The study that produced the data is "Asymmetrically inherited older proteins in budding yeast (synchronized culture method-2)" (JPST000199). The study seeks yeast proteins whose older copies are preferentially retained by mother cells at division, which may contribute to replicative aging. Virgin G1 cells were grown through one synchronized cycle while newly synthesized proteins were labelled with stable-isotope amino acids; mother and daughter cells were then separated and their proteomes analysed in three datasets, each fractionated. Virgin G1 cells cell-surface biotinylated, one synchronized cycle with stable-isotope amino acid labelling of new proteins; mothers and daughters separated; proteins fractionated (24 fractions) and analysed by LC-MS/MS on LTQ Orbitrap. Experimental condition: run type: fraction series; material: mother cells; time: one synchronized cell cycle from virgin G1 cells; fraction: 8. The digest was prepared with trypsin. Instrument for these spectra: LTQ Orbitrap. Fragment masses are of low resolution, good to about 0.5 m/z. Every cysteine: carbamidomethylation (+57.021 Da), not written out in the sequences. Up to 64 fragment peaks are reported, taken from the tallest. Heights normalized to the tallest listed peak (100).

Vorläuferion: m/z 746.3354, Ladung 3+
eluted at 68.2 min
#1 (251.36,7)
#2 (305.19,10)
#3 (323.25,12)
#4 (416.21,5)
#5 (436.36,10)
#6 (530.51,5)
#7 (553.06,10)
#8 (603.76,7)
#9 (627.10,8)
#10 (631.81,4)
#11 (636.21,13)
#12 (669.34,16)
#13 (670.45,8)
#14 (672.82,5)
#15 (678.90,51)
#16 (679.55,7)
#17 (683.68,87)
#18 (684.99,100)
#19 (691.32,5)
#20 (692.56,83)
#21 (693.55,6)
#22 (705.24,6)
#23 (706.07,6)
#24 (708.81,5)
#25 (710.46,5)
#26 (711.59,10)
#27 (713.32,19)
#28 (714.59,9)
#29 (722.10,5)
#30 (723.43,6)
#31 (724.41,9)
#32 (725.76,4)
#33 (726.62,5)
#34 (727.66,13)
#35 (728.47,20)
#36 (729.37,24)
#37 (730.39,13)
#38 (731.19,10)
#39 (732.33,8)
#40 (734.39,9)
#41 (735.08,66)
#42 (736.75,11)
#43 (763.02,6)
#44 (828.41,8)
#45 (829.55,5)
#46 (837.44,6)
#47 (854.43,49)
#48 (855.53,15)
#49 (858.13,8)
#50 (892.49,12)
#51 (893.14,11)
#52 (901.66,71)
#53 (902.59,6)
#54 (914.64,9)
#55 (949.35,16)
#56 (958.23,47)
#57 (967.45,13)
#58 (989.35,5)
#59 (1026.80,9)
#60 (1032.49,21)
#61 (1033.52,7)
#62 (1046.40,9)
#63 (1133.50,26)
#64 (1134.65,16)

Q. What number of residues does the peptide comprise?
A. It contains 20 residues.

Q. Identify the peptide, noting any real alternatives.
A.
* NAHISSEDIHTGFDSSFMNK	0.99

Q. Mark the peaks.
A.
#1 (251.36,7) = ?
#2 (305.19,10) = b3-H2O
#3 (323.25,12) = b3
#4 (416.21,5) = ?
#5 (436.36,10) = b4
#6 (530.51,5) = ?
#7 (553.06,10) = b10++
#8 (603.76,7) = ?
#9 (627.10,8) = ?
#10 (631.81,4) = b12++
#11 (636.21,13) = y11++
#12 (669.34,16) = ?
#13 (670.45,8) = ?
#14 (672.82,5) = ?
#15 (678.90,51) = ?
#16 (679.55,7) = ?
#17 (683.68,87) = ?
#18 (684.99,100) = y18+++
#19 (691.32,5) = ?
#20 (692.56,83) = y12++
#21 (693.55,6) = ?
#22 (705.24,6) = ?
#23 (706.07,6) = ?
#24 (708.81,5) = ?
#25 (710.46,5) = ?
#26 (711.59,10) = ?
#27 (713.32,19) = y6
#28 (714.59,9) = ?
#29 (722.10,5) = ?
#30 (723.43,6) = ?
#31 (724.41,9) = ?
#32 (725.76,4) = ?
#33 (726.62,5) = ?
#34 (727.66,13) = ?
#35 (728.47,20) = ?
#36 (729.37,24) = ?
#37 (730.39,13) = ?
#38 (731.19,10) = ?
#39 (732.33,8) = ?
#40 (734.39,9) = ?
#41 (735.08,66) = ?
#42 (736.75,11) = ?
#43 (763.02,6) = b14++
#44 (828.41,8) = y7
#45 (829.55,5) = y7 M+1
#46 (837.44,6) = b8-NH3
#47 (854.43,49) = b8
#48 (855.53,15) = b8 M+1
#49 (858.13,8) = y15++
#50 (892.49,12) = y16-H2O++
#51 (893.14,11) = ?
#52 (901.66,71) = y16++
#53 (902.59,6) = ?
#54 (914.64,9) = b17-H2O++
#55 (949.35,16) = ?
#56 (958.23,47) = y17++
#57 (967.45,13) = b9
#58 (989.35,5) = ?
#59 (1026.80,9) = y18++
#60 (1032.49,21) = y9
#61 (1033.52,7) = y9 M+1
#62 (1046.40,9) = b19++
#63 (1133.50,26) = y10
#64 (1134.65,16) = y10 M+1